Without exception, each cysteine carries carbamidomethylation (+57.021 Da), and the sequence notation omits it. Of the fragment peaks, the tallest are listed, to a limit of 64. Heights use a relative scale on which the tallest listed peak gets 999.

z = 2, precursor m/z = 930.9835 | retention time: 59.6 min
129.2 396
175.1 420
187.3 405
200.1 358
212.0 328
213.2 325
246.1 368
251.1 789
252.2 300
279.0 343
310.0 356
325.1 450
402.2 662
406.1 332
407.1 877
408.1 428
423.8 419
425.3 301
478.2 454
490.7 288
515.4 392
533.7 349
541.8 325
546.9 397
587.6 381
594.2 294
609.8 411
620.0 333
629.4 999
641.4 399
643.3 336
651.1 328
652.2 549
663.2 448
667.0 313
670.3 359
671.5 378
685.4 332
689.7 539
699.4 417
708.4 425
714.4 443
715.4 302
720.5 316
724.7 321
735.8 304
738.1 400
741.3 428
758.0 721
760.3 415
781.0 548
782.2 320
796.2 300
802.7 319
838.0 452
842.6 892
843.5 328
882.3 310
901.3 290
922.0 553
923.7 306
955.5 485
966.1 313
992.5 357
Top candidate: DYQAQTAQIQAQIGVAR (0.99)
Modifications: none | Elemental formula: C79H129N25O27 | Calculated monoisotopic mass: 1859.9490 Da | Matched intensity: 24% | Bonds covered: 10 of 16 | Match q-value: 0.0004 | Neutral mass: 1859.952 Da
Fragment ions: {"175.1": "y1", "246.1": "y2", "402.2": "y4", "515.4": "y5", "643.3": "y6", "714.4": "y7", "955.5": "y9", "279.0": "b2", "407.1": "b3", "478.2": "b4", "760.3": "b7-H2O", "251.1": "a2", "922.0": "precursor-H2O++"}

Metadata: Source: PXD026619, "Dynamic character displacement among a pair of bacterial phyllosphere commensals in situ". The study's record names Rhizobium sp. Leaf68 and Sphingomonas sp. Leaf257. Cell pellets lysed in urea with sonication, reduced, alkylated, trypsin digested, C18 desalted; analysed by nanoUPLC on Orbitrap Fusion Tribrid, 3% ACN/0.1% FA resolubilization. Digestion of the proteins employed trypsin. Fragment spectra were generated by HCD and measured on Orbitrap Fusion. Expect fragment mass errors of up to 0.5 m/z.